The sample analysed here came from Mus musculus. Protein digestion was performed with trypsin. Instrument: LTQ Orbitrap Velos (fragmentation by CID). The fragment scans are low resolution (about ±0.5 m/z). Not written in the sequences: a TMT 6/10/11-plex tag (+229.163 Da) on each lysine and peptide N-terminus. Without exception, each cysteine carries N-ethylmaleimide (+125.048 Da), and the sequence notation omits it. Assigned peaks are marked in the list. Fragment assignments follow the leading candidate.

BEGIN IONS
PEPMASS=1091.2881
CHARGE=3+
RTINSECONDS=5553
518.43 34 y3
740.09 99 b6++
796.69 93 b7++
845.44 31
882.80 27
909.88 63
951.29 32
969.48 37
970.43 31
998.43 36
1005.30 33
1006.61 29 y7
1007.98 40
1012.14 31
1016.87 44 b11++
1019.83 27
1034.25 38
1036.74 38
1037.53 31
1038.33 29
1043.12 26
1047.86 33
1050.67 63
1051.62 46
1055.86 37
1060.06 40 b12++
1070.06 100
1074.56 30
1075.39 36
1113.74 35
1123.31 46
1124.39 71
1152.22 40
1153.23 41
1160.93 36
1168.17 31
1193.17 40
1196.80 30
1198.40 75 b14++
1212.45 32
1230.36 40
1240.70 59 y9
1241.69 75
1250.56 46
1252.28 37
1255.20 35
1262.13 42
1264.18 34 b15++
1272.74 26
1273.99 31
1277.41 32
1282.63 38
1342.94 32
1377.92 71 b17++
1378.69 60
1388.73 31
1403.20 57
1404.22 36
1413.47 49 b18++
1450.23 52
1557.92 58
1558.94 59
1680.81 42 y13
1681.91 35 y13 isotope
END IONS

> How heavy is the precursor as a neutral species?
Evaluating 3 × (m/z − 1.00728) gives 3270.842 Da.

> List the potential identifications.
FKKEEEIPETISFEMLDAAK (confidence 99%)

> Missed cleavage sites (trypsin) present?
The peptide has 2, after K2 and K3.

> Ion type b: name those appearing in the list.
b6, b7, b11, b12, b14, b15, b17 and b18.

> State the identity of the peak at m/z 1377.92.
Peak m/z 1377.92 -> b17++: the first 17 residues (FKKEEEIPETISFEMLD), charge 2+.